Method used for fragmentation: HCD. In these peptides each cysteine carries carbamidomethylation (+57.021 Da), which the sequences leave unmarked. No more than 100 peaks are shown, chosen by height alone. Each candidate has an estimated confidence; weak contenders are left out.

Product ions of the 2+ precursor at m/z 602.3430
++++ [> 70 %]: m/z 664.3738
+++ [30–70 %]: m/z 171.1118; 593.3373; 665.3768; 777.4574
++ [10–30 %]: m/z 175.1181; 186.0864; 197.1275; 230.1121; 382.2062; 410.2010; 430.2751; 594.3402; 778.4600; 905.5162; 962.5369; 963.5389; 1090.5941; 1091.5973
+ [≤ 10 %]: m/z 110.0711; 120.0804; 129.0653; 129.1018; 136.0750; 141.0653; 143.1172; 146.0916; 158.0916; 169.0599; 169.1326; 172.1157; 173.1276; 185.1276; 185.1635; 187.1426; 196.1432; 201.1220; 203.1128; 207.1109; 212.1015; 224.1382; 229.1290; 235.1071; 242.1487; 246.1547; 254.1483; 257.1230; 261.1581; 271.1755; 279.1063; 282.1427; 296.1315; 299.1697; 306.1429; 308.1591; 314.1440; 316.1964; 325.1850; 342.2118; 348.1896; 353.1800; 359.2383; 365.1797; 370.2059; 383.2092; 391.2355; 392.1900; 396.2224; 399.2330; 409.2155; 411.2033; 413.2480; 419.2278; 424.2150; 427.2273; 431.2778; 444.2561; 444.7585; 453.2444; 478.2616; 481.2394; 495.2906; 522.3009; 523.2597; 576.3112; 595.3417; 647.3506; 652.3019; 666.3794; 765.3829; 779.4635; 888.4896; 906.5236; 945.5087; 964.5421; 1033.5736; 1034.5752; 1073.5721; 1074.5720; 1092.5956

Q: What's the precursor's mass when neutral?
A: First m/z − 1.00728, then × 2: 1202.671 Da.

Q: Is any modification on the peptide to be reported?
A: No, none.

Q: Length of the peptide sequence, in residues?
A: 12 residues in total.

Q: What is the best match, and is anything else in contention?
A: IGAGQLAYALAR
How sure: confident, 99%
Runners-up: none close

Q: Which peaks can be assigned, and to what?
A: 175.1181 -> y(1) +R, 246.1547 -> y(2) +A, 359.2383 -> y(3) +L, 430.2751 -> y(4) +A, 593.3373 -> y(5) +Y, 664.3738 -> y(6) +A, 777.4574 -> y(7) +L, 905.5162 -> y(8) +Q, 962.5369 -> y(9) +G, 1033.5736 -> y(10) +A, 1090.5941 -> y(11) +G, 171.1118 -> b(2) +IG, 242.1487 -> b(3) +A, 299.1697 -> b(4) +G, 427.2273 -> b(5) +Q, 158.0916 -> y(1)-NH3, 229.1290 -> y(2)-NH3, 342.2118 -> y(3)-NH3, 413.2480 -> y(4)-NH3, 576.3112 -> y(5)-NH3, 647.3506 -> y(6)-NH3, 888.4896 -> y(8)-NH3, 945.5087 -> y(9)-NH3, 1073.5721 -> y(11)-NH3, 224.1382 -> b(3)-H2O, 409.2155 -> b(5)-H2O, 410.2010 -> b(5)-NH3, 522.3009 -> b(6)-H2O, 143.1172 -> a(2), 271.1755 -> a(4), 399.2330 -> a(5), 129.0653 -> int GA, 185.1276 -> int LA, 186.0864 -> int GQ, 207.1109 -> int AY-CO, 235.1071 -> int AY, 257.1230 -> int AGQ, 306.1429 -> int AYA, 314.1440 -> int GAGQ, 348.1896 -> int LAY, 370.2059 -> int AGQL, 419.2278 -> int LAYA, 136.0750 -> Imm-Y, 172.1157 -> b(2) M+1, 411.2033 -> b(5)-NH3 M+1, 431.2778 -> y(4) M+1, 594.3402 -> y(5) M+1, 595.3417 -> y(5) M+2, 665.3768 -> y(6) M+1, 666.3794 -> y(6) M+2, 778.4600 -> y(7) M+1, 779.4635 -> y(7) M+2, 906.5236 -> y(8) M+1, 963.5389 -> y(9) M+1, 964.5421 -> y(9) M+2, 1034.5752 -> y(10) M+1, 1074.5720 -> y(11)-NH3 M+1, 1091.5973 -> y(11) M+1, 1092.5956 -> y(11) M+2

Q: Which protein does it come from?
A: Pyrroline-5-carboxylate reductase 2 (PYCR2, Q96C36), residues 6 to 17.

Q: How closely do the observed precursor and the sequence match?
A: The error is -4.7 ppm relative to the theoretical m/z of 602.3459.